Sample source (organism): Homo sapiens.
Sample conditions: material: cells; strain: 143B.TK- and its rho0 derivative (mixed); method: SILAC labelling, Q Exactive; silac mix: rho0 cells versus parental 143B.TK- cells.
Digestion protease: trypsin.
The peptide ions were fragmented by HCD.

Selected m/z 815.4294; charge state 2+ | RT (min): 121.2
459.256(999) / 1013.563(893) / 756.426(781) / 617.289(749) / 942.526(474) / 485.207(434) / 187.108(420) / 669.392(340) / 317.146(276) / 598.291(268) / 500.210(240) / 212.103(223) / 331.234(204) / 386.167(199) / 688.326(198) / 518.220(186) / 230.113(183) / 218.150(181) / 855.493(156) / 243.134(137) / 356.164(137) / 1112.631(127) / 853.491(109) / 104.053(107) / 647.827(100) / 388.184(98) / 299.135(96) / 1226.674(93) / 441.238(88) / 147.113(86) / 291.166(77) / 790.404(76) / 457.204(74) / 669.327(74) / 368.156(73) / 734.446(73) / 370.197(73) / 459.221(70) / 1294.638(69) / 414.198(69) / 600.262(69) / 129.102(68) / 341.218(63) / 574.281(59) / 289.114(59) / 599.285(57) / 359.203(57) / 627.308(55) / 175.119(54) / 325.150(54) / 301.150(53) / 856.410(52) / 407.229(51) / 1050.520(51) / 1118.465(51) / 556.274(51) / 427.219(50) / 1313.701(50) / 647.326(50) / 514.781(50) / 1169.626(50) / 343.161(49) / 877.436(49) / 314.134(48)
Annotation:
147.113: y1
291.166: y3
459.256: y5
669.392: y7
756.426: y8
855.493: y9
942.526: y10
1013.563: y11
1112.631: y12
1226.674: y13
1313.701: y14
230.113: b2
317.146: b3
518.220: b5
617.289: b6
688.326: b7
129.102: y1-H2O
212.103: b2-H2O
299.135: b3-H2O
386.167: b4-H2O
500.210: b5-H2O
600.262: b6-NH3
856.410: b9-H2O
187.108: internal-VS
289.114: internal-SSN
301.150: internal-SNV
388.184: internal-VSSN
Candidate: [+43.0058]-SVSSNVASVSPIPAGSK, probability 99%
Modifications: carbamylation on the N-terminus
Theoretical neutral mass: 1628.8370 Da
Error: +4.5 ppm
Bonds covered: 12 of 16
Taxon: Homo sapiens
Measured neutral mass: 1628.844 Da
Residues whose order the peaks leave open: S1-V2, P11-I12, P13-A14, G15-S16